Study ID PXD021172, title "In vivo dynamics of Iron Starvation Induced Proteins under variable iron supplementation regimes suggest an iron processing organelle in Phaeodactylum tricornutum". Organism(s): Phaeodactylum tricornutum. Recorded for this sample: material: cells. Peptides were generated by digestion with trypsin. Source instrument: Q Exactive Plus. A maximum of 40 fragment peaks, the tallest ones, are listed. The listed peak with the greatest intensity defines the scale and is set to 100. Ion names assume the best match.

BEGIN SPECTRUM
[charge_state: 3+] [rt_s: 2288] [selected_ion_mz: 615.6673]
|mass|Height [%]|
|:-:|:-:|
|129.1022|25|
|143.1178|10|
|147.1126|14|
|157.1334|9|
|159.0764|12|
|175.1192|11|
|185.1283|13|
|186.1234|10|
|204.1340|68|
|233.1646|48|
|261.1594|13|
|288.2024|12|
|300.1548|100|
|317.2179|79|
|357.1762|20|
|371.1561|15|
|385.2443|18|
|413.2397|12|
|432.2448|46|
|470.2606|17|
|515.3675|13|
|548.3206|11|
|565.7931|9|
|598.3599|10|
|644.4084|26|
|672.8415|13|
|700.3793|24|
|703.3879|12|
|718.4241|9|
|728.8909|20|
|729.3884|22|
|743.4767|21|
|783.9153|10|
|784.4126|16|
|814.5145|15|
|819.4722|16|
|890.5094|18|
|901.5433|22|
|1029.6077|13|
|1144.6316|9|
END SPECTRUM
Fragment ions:
147.1126 y1
515.3675 y4
644.4084 y5
743.4767 y6
814.5145 y7
901.5433 y8
1029.6077 y9
1144.6316 y10
700.3793 y13²⁺
728.8909 y14²⁺
261.1594 b2
129.1022 y1-H2O
783.9153 y15-H2O²⁺
784.4126 y15-NH3²⁺
233.1646 a2
300.1548 AVE internal
371.1561 PGTD internal
729.3884 y14²⁺+i
Call: FLQGPGTDQSAVEVIRK
Posterior probability: 0.99
Modified residues: none; Mass error: +0.5 ppm; Cleavages seen: 11 of 16; Organism: Phaeodactylum tricornutum; Neutral mass: 1843.980 Da